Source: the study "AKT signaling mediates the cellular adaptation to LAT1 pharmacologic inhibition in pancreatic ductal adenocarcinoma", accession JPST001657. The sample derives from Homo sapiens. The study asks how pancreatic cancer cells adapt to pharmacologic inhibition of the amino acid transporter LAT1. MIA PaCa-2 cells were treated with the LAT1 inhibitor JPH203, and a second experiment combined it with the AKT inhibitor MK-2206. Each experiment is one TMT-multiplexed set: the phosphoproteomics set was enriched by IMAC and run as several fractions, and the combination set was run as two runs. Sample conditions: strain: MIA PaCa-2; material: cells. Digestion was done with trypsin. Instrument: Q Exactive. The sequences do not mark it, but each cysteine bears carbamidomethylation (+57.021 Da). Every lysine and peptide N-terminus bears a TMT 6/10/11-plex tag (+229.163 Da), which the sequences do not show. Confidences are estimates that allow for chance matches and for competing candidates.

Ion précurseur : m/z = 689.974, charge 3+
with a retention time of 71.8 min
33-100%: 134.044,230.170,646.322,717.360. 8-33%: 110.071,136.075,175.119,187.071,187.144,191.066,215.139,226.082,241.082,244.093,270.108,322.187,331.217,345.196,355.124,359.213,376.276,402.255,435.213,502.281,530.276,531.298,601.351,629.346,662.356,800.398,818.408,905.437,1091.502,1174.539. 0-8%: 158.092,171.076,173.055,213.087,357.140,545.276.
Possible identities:
- TAEN[+0.9840]ATSGETLEENEAGD [firm]
Modified residues: deamidation on N4
Matched intensity: 61%
Bonds covered: 10 of 17
Neutral mass: 2066.900 Da
Peak assignments:
mz,ion
134.04,y1
173.06,y2-H2O
187.07,int. N[+0.9840]A
187.14,int. TL-CO
191.07,y2
215.14,int. TL
230.17,whole tag
244.09,y3-H2O
331.22,b1
402.26,b2
531.30,b3
646.32,b4
717.36,b5
800.40,b6-H2O
818.41,b6
905.44,b7
1091.50,b9
1174.54,b10-H2O